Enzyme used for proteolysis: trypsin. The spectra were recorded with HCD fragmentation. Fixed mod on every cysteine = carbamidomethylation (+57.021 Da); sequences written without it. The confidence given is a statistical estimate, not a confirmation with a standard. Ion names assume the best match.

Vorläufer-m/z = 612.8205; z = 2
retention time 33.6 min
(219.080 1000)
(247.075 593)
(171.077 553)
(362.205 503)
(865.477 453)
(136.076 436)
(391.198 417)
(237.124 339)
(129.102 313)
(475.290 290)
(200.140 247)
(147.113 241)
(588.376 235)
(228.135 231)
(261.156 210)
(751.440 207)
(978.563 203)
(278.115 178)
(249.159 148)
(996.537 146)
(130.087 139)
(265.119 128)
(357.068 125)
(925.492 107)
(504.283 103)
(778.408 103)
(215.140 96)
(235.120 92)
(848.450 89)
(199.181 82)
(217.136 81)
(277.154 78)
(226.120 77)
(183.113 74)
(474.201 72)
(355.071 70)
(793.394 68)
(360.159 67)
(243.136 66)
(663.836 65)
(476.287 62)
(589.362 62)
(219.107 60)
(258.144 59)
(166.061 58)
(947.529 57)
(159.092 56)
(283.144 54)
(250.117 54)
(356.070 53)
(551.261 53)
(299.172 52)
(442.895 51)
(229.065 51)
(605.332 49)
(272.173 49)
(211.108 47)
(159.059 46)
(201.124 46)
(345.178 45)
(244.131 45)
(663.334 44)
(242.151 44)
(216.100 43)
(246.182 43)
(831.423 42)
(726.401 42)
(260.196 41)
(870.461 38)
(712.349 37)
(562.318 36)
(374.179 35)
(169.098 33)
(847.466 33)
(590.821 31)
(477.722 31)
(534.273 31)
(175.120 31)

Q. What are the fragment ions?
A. y1 +K (147.113), y2 +N (261.156), y3 +T (362.205), y4 +I (475.290), y5 +L (588.376), y6 +Y (751.440), y7 +N (865.477), y8 +I (978.563), b2 +DM (247.075), b3 +I (360.159), b4 +N (474.201), y1-H2O (129.102), y1-NH3 (130.087), y2-NH3 (244.131), y3-NH3 (345.178), y7-H2O (847.466), y7-NH3 (848.450), b2-H2O (229.065), a2 (219.080), int(IN-CO) (200.140), int(IT) (215.140), int(TN) (216.100), int(IN) (228.135), int(YL-CO) (249.159), int(NY-CO) (250.117), int(YL) (277.154), int(NY) (278.115), int(INY) (391.198), int(INYL) (504.283), immonium Y (136.076)

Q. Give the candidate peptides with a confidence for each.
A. DMINYLITNK
Confidence in the match: 0.99
Not ruled out: none found

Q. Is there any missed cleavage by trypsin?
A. Missed cleavages: none.

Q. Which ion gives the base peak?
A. m/z 219.080, ion a2, the first 2 residues (DM), charge 1+, minus CO.

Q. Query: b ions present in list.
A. b2, b3 and b4.

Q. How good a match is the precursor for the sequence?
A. The expected m/z is 612.8183, making the error +3.6 ppm.